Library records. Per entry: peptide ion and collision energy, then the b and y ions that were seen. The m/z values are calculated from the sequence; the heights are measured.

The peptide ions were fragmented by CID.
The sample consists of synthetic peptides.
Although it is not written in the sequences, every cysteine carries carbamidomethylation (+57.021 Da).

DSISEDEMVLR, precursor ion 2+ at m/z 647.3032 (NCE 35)
203.066 <0.02> b2,
288.203 <0.30> y2,
316.150 <0.09> b3,
387.271 <0.37> y3,
403.182 <0.14> b4,
446.216 <0.03> y7 2+,
489.732 <0.07> y8 2+,
518.312 <0.41> y4,
532.225 <0.13> b5,
546.274 <0.38> y9 2+,
589.790 <0.17> y10 2+,
762.381 <0.39> y6,
776.294 <0.26> b7,
891.424 <0.31> y7,
907.335 <0.22> b8,
978.456 <1.00> y8,
1006.403 <0.24> b9,
1091.540 <0.08> y9,
1119.487 <0.21> b10

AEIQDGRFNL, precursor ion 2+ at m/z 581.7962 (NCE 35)
201.087 <0.16> b2,
246.145 <0.05> y2,
303.672 <0.01> y5 2+,
314.171 <0.16> b3,
385.693 <0.01> b7 2+,
393.213 <0.11> y3,
425.214 <0.07> y7 2+,
442.230 <0.14> b4,
459.227 <0.05> b8 2+,
481.756 <1.00> y8 2+,
516.249 <0.98> b9 2+,
546.278 <0.05> y9 2+,
549.314 <0.09> y4,
557.257 <0.24> b5,
606.336 <0.27> y5,
614.278 <0.01> b6,
721.363 <0.54> y6,
770.379 <0.22> b7,
849.421 <0.46> y7,
917.448 <0.13> b8,
962.505 <0.16> y8,
1031.490 <0.03> b9

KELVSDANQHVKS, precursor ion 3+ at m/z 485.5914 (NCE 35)
186.118 <0.04> b3 2+,
234.145 <0.30> y2,
235.640 <0.04> y4 2+,
258.145 <0.05> b2,
299.669 <0.01> y5 2+,
333.213 <0.16> y3,
336.682 <0.02> b6 2+,
356.690 <0.14> y6 2+,
371.229 <0.09> b3,
372.200 <0.06> b7 2+,
392.209 <1.00> y7 2+,
429.222 <0.06> b8 2+,
449.723 <0.06> y8 2+,
470.272 <0.37> y4,
493.239 <0.24> y9 2+,
542.773 <0.16> y10 2+,
557.329 <0.06> b5,
561.781 <0.30> b10 2+,
598.331 <0.13> y5,
599.315 <0.40> y11 2+,
611.315 <0.91> b11 2+,
663.836 <0.80> y12 2+,
672.356 <0.73> b6,
675.362 <0.47> b12 2+,
712.374 <0.13> y6,
743.393 <0.11> b7,
783.411 <0.07> y7,
857.436 <0.04> b8,
898.438 <0.05> y8,
985.470 <0.18> y9,
1084.538 <0.03> y10,
1122.554 <0.01> b10

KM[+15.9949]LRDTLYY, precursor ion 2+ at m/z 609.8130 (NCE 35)
182.081 <0.02> y1,
345.145 <0.23> y2,
415.706 <0.02> y6 2+,
437.744 <0.13> b7 2+,
519.276 <1.00> b8 2+,
545.323 <0.02> b4,
559.276 <0.02> y4,
660.350 <0.09> b5,
761.397 <0.02> b6,
830.404 <0.04> y6,
874.482 <0.27> b7,
943.488 <0.07> y7,
1037.545 <0.09> b8,
1090.524 <0.16> y8

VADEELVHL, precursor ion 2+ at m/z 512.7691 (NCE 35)
171.113 <0.20> b2,
269.161 <0.20> y2,
286.140 <0.10> b3,
368.229 <0.14> y3,
415.182 <0.08> b4,
427.716 <0.09> y7 2+,
447.222 <0.27> b8 2+,
463.235 <0.04> y8 2+,
481.313 <0.21> y4,
544.225 <0.07> b5,
610.356 <0.22> y5,
657.309 <0.10> b6,
739.398 <0.17> y6,
756.377 <0.13> b7,
854.425 <1.00> y7,
893.436 <0.04> b8,
925.463 <0.19> y8

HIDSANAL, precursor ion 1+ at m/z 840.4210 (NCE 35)
251.150 <0.04> b2,
366.177 <0.10> b3,
388.219 <0.02> y4,
453.209 <0.04> b4,
524.246 <0.14> b5,
590.278 <0.06> y6,
638.289 <0.36> b6,
703.362 <0.06> y7,
709.326 <1.00> b7

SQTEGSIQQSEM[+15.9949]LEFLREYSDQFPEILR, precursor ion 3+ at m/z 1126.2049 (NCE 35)
401.287 <0.02> y3,
446.188 <0.03> b4,
451.758 <0.02> y7 2+,
503.210 <0.03> b5,
530.330 <0.02> y4,
590.242 <0.02> b6,
627.382 <0.17> y5,
698.841 <0.03> y11 2+,
703.326 <0.05> b7,
774.451 <0.09> y6,
776.891 <0.30> y12 2+,
831.384 <0.04> b8,
833.433 <0.16> y13 2+,
902.509 <0.32> y7,
906.968 <0.40> y14 2+,
959.443 <0.08> b9,
971.489 <0.24> y15 2+,
990.970 <0.08> b17 2+,
1017.536 <0.08> y8,
1028.031 <0.14> y16 2+,
1046.475 <0.05> b10,
1101.549 <0.30> y17 2+,
1104.568 <0.35> y9,
1166.070 <0.15> y18 2+,
1175.517 <0.02> b11,
1180.539 <0.04> b20 2+,
1209.586 <0.65> y19 2+,
1238.053 <0.13> b21 2+,
1267.632 <0.09> y10,
1273.615 <0.50> y20 2+,
1302.082 <0.13> b22 2+,
1322.553 <0.03> b12,
1337.645 <1.00> y21 2+,
1375.616 <0.14> b23 2+,
1394.187 <0.53> y22 2+,
1396.674 <0.15> y11,
1424.143 <0.03> b24 2+,
1435.637 <0.05> b13,
1437.703 <0.39> y23 2+,
1466.213 <0.97> y24 2+,
1488.664 <0.04> b25 2+,
1530.735 <0.34> y25 2+,
1545.206 <0.03> b26 2+,
1552.775 <0.01> y12,
1564.680 <0.06> b14,
1581.258 <0.53> y26 2+,
1601.748 <0.06> b27 2+

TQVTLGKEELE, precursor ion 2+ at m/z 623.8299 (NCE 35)
230.114 <0.42> b2,
261.145 <0.21> y2,
329.182 <0.33> b3,
430.230 <0.17> b4,
493.761 <0.25> b9 2+,
509.277 <0.12> y9 2+,
519.230 <0.04> y4,
543.314 <0.38> b5,
550.303 <1.00> b10 2+,
573.306 <0.04> y10 2+,
600.335 <0.17> b6,
647.325 <0.12> y5,
704.346 <0.96> y6,
728.430 <0.08> b7,
817.430 <0.33> y7,
857.473 <0.12> b8,
918.478 <0.88> y8,
986.515 <0.67> b9,
1017.546 <0.88> y9,
1099.599 <0.71> b10